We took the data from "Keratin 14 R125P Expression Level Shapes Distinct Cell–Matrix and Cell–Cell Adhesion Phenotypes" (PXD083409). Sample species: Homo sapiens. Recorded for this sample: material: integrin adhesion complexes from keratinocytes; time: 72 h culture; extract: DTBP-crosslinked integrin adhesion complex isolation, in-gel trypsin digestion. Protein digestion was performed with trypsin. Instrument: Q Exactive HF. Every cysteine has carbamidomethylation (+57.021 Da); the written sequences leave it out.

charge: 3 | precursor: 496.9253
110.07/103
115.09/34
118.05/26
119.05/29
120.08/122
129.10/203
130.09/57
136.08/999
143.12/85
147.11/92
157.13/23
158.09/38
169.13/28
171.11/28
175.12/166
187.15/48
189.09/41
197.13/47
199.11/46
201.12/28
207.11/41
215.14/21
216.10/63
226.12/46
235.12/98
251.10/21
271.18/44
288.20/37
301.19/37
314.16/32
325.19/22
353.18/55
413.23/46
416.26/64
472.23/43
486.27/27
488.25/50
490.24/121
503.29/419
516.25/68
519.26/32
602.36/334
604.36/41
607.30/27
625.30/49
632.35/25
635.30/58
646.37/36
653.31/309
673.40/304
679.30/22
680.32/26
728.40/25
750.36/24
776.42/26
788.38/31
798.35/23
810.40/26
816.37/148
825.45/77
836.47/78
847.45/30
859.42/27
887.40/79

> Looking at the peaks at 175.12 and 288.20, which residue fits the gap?
A difference of 113.08 is observed; it matches leucine or isoleucine (L/I), residue mass 113.08.

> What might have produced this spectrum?
1. HPPSAYYAVSQLR | 99%

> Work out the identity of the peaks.
y1 +R (175.12), y2 +L (288.20), y3 +Q (416.26), y4 +S (503.29), y5 +V (602.36), y6 +A (673.40), y7 +Y (836.47), b2 +HP (235.12), b5 +PSA (490.24), b6 +Y (653.31), b7 +Y (816.37), b8 +A (887.40), y1-NH3 (158.09), y2-NH3 (271.18), y4-NH3 (486.27), b3-H2O (314.16), b5-H2O (472.23), b6-H2O (635.30), b7-H2O (798.35), a7 (788.38), internal AV-CO (143.12), internal AV (171.11), internal SQ (216.10), internal PPSA (353.18), internal PPSAY (516.25), H immonium (110.07), Y immonium (136.08)